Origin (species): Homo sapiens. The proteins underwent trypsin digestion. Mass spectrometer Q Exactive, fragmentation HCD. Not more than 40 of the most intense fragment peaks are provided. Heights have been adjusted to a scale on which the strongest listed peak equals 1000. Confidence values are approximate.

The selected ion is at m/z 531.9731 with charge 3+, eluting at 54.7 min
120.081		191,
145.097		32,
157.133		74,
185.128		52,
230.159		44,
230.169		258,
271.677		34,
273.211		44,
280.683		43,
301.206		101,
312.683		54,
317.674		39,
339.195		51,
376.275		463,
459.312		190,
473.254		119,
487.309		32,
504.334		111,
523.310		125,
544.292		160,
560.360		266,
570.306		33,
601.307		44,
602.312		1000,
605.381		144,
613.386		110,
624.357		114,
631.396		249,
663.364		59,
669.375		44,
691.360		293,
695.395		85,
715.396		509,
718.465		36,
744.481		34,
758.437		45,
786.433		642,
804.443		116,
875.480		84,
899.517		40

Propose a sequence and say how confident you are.
[TMT6plex]-AWDIAIATM[Oxidation]K[TMT6plex]
Assignment confidence: confident

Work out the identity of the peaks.
376.275	y1 +K[TMT6plex]
523.310	y2 +M[Oxidation]
624.357	y3 +T
312.683	y3++
695.395	y4 +A
301.206	b1 +[TMT6plex]-A
602.312	b3 +WD
715.396	b4 +I
786.433	b5 +A
899.517	b6 +I
459.312	y2-CH4SO
560.360	y3-CH4SO
280.683	y3-CH4SO++
631.396	y4-CH4SO
339.195	y4-H2O++
744.481	y5-CH4SO
273.211	a1
758.437	a5
157.133	IA-CO internal
185.128	IA internal
230.169	tag ion
Further peaks fit a co-eluting peptide: [TMT6plex]-QDAFLALTQK[TMT6plex] [z=3] - b2 473.254, y2 504.334, b3 544.292, y3 605.381, b4 691.360, y4 718.465, b5 804.443, b6 875.480